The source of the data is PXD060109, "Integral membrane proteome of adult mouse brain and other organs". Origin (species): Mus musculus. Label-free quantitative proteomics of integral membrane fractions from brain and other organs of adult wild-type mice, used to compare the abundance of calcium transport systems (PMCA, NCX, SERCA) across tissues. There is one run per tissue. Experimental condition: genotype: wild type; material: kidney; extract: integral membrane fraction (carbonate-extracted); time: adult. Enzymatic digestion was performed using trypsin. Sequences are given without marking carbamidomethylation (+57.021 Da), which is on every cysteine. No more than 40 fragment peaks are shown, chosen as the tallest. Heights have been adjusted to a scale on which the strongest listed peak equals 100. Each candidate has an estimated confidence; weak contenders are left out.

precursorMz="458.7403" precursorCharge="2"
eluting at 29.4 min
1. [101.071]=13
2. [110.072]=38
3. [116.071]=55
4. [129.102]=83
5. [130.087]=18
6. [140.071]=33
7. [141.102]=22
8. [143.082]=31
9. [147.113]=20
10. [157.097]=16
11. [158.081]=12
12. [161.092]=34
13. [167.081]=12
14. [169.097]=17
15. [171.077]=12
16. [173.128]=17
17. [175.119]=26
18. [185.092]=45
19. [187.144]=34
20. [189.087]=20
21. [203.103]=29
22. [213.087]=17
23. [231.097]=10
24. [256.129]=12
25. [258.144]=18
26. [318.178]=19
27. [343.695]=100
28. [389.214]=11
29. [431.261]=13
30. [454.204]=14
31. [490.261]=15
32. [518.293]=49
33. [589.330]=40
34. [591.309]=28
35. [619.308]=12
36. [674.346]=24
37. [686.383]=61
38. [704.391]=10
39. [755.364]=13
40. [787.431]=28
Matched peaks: 147.113 is y1 | 318.178 is y3 | 431.261 is y4 | 518.293 is y5 | 589.330 is y6 | 686.383 is y7 | 343.695 is y7²⁺ | 787.431 is y8 | 231.097 is b2 | 129.102 is y1-H2O | 130.087 is y1-NH3 | 213.087 is b2-H2O | 203.103 is a2 | 256.129 is internal PAS | 258.144 is internal SLG
Rank 1: ETPASLGNK
Confidence in the match: high
Modified residues: none; Elemental formula: C38H65N11O15; Calculated mass: 915.4662 Da; Mass error: -0.1 ppm; Cleavages seen: 7 of 8; From protein: Mitochondrial brown fat uncoupling protein 1 (Ucp1, P12242); Protein positions: 108-116; Precursor neutral mass: 915.466 Da; Order not shown by the fragments: G7-N8